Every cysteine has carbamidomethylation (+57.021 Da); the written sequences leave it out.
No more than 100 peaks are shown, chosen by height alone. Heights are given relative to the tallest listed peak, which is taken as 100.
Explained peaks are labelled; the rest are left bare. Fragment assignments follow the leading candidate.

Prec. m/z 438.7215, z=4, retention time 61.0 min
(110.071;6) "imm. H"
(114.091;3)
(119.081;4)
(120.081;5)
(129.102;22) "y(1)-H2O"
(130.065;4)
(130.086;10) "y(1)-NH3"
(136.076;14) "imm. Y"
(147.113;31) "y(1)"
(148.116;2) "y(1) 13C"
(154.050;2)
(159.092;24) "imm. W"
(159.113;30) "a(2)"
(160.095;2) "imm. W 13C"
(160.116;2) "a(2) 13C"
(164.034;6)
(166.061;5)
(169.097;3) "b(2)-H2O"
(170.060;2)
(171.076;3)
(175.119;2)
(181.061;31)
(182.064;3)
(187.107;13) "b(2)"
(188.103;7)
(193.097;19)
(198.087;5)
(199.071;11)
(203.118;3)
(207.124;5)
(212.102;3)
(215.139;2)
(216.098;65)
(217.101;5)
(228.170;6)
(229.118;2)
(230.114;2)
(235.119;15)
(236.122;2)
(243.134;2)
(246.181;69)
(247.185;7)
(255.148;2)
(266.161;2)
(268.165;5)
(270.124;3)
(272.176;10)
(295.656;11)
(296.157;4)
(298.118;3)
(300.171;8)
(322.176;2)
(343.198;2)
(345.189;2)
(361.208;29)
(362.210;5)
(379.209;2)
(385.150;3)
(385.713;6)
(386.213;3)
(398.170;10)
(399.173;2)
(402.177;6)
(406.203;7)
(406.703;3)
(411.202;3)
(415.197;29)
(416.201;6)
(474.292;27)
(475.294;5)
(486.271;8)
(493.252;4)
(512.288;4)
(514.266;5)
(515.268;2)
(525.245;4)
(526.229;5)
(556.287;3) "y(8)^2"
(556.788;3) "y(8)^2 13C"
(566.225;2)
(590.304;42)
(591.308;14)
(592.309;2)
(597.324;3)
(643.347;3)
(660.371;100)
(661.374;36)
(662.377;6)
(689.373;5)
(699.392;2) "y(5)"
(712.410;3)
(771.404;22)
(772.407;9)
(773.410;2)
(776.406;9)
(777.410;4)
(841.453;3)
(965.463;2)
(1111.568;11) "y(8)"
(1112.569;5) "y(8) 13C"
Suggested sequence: SVGYPHPEWTWHKK
Certainty: 0.99
Runners-up: none found
Modifications: none | Elemental formula: C84H114N22O20 | Intensity explained: 19% | Bonds covered: 4 of 13 | Protein: Neuroplastin (NPTN, A0A3Q1LL79) | Location: 261-274

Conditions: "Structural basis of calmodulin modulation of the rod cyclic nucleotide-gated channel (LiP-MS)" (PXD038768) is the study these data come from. Sample source (organism): Bos taurus. Limited proteolysis coupled to mass spectrometry (LiP-MS) was used to map structural changes in the rod cyclic nucleotide-gated channel when it binds calmodulin, directly in native bovine rod outer segment membranes. Membrane suspensions were incubated with increasing amounts of calmodulin (0-3 ug) and briefly digested with proteinase K (LiP), or mock-treated with water as trypsin-only controls, in quadruplicates. Recorded for this sample: material: rod outer segment membranes. Protease used: trypsin. MS/MS on Orbitrap Exploris 480, fragmentation by HCD.